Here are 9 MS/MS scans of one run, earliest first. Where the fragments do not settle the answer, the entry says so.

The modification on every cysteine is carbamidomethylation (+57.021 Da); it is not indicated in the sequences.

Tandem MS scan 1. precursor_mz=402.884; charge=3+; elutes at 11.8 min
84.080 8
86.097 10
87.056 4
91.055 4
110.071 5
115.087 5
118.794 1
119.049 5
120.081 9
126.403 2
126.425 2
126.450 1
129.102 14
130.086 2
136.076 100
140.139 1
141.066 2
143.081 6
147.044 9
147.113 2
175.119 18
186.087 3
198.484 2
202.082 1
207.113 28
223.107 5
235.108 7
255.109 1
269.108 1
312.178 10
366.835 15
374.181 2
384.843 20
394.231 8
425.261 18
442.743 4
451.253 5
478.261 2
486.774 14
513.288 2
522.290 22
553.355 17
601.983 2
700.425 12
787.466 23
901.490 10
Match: unknown

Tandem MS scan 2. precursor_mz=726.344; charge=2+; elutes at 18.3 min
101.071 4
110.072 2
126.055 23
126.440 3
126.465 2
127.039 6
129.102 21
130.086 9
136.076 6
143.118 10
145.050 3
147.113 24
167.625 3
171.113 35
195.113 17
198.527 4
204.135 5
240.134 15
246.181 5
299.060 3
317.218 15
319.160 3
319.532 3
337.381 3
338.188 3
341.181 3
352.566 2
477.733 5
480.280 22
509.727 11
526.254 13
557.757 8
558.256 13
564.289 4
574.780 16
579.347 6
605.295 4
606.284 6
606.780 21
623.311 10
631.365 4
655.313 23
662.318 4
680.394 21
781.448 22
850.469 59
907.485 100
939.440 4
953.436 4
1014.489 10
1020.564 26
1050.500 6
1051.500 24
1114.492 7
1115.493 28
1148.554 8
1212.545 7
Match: unknown

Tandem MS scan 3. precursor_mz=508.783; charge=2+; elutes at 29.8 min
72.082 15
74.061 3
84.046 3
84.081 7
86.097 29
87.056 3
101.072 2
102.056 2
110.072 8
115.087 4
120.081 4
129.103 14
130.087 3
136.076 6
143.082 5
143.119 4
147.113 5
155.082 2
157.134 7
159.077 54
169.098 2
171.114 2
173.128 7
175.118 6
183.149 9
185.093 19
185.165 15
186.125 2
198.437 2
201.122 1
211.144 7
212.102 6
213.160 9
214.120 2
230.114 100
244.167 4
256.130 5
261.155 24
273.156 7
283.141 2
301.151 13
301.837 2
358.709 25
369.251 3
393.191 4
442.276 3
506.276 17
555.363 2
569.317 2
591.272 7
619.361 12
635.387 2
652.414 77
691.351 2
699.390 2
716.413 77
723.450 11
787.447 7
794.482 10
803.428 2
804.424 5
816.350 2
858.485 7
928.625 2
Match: unidentified

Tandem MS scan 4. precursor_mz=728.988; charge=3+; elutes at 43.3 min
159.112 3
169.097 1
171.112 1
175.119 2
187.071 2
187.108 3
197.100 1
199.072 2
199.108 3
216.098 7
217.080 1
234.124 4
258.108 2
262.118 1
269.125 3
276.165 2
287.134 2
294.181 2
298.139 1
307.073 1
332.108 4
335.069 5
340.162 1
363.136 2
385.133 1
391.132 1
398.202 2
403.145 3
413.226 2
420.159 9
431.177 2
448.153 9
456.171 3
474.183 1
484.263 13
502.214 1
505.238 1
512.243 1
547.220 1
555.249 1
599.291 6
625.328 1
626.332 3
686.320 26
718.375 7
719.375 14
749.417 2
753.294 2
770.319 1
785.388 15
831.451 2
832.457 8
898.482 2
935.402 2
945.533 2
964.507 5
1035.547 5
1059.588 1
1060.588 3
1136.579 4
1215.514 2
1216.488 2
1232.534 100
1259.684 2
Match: unassigned

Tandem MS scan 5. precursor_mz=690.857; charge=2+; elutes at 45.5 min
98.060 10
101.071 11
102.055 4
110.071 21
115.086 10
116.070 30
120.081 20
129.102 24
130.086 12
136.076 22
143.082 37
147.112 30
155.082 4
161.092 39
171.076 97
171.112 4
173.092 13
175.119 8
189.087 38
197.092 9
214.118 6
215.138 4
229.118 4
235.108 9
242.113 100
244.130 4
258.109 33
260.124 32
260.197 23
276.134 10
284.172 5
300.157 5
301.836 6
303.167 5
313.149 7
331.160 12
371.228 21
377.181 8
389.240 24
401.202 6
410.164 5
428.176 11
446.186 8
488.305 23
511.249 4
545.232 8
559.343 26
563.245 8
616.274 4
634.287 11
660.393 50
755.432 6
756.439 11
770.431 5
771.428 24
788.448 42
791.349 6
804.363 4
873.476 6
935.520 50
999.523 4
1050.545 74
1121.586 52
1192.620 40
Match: unknown

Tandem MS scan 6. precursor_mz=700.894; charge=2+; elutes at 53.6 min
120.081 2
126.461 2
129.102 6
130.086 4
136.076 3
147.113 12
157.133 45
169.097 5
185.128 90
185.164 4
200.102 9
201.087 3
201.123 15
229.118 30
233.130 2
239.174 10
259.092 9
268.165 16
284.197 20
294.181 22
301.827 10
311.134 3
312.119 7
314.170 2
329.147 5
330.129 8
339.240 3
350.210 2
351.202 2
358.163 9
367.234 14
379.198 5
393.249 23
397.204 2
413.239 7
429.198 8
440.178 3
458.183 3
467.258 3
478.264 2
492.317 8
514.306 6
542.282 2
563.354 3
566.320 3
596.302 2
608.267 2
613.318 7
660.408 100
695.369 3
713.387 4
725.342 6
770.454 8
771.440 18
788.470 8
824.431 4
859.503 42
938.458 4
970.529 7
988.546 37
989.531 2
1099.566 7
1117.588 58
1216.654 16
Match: none found

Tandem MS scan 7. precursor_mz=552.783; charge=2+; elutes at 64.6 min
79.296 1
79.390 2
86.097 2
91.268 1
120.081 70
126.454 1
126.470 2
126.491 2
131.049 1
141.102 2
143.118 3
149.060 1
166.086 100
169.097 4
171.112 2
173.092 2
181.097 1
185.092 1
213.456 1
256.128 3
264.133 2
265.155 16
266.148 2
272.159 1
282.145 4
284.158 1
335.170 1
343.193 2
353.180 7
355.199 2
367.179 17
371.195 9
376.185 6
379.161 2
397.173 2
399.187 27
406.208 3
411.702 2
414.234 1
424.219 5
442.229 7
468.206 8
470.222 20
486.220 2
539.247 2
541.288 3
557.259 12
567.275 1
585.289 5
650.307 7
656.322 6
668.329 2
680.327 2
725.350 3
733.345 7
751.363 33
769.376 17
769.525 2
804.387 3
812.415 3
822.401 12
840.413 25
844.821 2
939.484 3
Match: unassigned

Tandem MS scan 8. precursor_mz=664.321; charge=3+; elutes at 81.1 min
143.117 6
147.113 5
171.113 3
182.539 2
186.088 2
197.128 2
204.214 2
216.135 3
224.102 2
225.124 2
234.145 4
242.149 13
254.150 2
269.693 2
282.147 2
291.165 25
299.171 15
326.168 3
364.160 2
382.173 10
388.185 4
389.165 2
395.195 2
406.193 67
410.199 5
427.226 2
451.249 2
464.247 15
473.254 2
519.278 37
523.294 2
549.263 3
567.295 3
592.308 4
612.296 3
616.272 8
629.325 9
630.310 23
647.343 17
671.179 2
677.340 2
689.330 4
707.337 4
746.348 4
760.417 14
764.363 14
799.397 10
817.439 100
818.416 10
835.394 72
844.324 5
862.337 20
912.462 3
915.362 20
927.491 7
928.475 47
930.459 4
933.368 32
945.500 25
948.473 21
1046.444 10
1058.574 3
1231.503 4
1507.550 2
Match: no confident match

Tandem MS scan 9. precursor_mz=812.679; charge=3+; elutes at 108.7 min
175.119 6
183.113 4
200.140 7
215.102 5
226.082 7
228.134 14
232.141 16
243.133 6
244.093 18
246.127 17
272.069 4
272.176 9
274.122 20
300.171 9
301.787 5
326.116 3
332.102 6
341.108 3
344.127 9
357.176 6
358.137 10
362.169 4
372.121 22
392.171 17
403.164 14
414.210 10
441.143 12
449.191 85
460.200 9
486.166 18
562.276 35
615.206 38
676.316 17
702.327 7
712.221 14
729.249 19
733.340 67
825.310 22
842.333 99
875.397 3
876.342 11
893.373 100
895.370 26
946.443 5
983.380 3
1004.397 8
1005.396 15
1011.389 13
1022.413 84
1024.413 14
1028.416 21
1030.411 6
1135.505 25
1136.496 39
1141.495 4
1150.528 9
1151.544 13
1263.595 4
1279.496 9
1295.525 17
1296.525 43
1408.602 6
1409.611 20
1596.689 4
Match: unidentified

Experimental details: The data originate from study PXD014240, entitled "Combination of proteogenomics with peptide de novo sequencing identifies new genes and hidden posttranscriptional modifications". Source species: Sordaria macrospora. Mycelium ground in liquid nitrogen, buffer extraction, ethanol precipitation, trypsin or GluC digestion; fractionated peptides on Ultimate 3000 nanoLC with Q Exactive HF, or unfractionated on Orbitrap Fusion Lumos for label-free quantification and PRM; PEAKS searches. The sample: strain: R19027 (wild type); genotype: wild type; genome: PRJNA391581; material: mycelium; time: 7 days; medium: BMM liquid medium; method: trypsin digestion, pH 8. Enzyme used for proteolysis: trypsin.